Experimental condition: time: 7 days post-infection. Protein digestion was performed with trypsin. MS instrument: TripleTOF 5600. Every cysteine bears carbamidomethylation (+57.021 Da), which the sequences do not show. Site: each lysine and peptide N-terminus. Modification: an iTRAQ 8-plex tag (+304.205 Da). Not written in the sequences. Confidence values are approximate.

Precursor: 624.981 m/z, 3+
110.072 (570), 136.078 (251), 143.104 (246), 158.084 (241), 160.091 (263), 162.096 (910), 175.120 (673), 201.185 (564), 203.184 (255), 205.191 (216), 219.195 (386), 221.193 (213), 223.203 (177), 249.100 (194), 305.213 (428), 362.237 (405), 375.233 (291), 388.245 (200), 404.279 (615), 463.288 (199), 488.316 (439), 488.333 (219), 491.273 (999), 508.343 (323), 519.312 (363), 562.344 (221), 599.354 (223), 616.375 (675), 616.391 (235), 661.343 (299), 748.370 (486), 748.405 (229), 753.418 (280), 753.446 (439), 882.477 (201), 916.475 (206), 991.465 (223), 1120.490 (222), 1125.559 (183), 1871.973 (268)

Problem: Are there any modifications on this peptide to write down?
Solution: No modifications to list.

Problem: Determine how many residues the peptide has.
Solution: Length: 13 residues.

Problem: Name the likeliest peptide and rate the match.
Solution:
#1 VDNDENEHQLSLR (99%)

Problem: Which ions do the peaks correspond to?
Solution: 110.072: imm H, 175.120: y1+, 305.213: whole tag, 375.233: y3+, 404.279: b1+, 488.316: y4+, 519.312: b2+, 599.354: y5-NH3+, 616.375: y5+, 748.370: b4+, 753.446: y6+, 882.477: y7+, 991.465: b6+, 1120.490: b7+, 1125.559: y9+

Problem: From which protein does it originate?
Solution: Nucleophosmin (NPM1, A0ABI7YET5), residues 33 to 45.

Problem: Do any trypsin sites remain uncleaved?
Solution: It has none.